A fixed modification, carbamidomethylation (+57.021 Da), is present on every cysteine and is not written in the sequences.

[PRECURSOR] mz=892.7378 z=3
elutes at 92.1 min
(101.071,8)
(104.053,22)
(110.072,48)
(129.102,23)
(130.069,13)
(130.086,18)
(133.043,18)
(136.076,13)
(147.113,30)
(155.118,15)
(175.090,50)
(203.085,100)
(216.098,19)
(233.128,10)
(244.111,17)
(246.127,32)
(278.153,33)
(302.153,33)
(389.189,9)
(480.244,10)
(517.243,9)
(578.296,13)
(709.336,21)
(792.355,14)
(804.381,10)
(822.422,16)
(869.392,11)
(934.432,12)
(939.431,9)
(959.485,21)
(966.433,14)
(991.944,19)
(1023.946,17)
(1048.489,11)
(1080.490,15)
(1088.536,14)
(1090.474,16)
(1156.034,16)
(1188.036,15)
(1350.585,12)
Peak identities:
  147.113 y1
  278.153 y2
  578.296 y5
  709.336 y6
  822.422 y7
  959.485 y8
  480.244 y8^2
  869.392 y15^2
  966.433 y17^2
  1023.946 y18^2
  1080.490 y19^2
  1188.036 y21^2
  792.355 y21^3
  203.085 b2
  302.153 b3
  389.189 b4
  517.243 b5
  939.431 b9
  129.102 y1-18
  130.086 y1-17
  934.432 y17-64^2
  991.944 y18-64^2
  1048.489 y19-64^2
  1156.034 y21-64^2
  175.090 a2
  216.098 int SQ
  101.071 immonium Q
  104.053 immonium M
  110.072 immonium H
Putative IDs:
1. MAVSQIDGHMSGQM(+15.99)VEHLMNSVMK | 60%
2. MAVSQIDGHM(+15.99)SGQMVEHLMNSVMK | 40%
The doubt is over which residue is modified.
Protein: A-kinase anchor protein 3 (AKAP3, O75969)
Observed mass: 2675.192 Da

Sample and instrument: Sample source (organism): Homo sapiens. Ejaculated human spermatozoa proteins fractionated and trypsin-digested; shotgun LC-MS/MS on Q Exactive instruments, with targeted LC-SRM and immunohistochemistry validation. Experimental condition: material: ejaculated spermatozoa. The protein sample was treated with trypsin for digestion. Fragmentation: HCD.